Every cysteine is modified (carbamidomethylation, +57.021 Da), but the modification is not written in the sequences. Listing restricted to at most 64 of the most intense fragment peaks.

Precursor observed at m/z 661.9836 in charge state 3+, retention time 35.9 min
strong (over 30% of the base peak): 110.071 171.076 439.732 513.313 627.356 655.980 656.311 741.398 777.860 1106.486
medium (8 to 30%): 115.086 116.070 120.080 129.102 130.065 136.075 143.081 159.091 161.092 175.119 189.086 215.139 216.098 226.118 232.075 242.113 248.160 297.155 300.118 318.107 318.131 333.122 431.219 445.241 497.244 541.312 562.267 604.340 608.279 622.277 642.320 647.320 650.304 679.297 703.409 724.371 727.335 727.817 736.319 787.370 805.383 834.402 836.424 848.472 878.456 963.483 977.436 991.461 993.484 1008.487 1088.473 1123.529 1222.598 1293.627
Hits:
  EAGRVEYWDHNNPQIR: almost certain
PTMs: none | Monoisotopic mass: 1982.9347 Da | Precursor mass error: -2.9 ppm | Share of listed intensity explained: 61% | Backbone bonds with an ion: 8 of 15 | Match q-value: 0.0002 | Measured neutral mass: 1982.929 Da | Residues the ladder does not order: E1-E6, P13-I15
Assignments: 110.071: H immonium; 136.075: Y immonium; 159.091: W immonium; 175.119: y_1; 226.118: int. PQ; 431.219: y_7-NH3++; 439.732: y_7++; 497.244: y_8++; 513.313: y_4; 622.277: b_10++; 627.356: y_5; 642.320: b_6; 655.980: p-H2O+++; 656.311: p-NH3+++; 679.297: b_11++; 724.371: y_6-NH3; 727.335: y_11-H2O++; 736.319: b_12++; 741.398: y_6; 787.370: b_7-H2O; 805.383: b_7; 878.456: y_7; 991.461: b_8; 993.484: y_8; 1088.473: b_9-H2O; 1106.486: b_9

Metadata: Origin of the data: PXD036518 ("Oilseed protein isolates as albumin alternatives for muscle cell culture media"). Alkaline extraction (pH 12.5), acid precipitation (pH 4.5), resolubilization at pH 7.2, 3 kDa ultrafiltration; DTT/IAA, S-trap trypsin digestion; nanoLC C18 100-min gradient, Orbitrap Exploris 480 DDA. The sample: organism: Brassica napus; material: rapeseed protein isolate; extract: alkaline extraction, acid precipitation, soluble at pH 7.2, ultrafiltration 3 kDa. Digestion enzyme: trypsin. The instrument in this experiment was Orbitrap Exploris 480; ions were fragmented by HCD.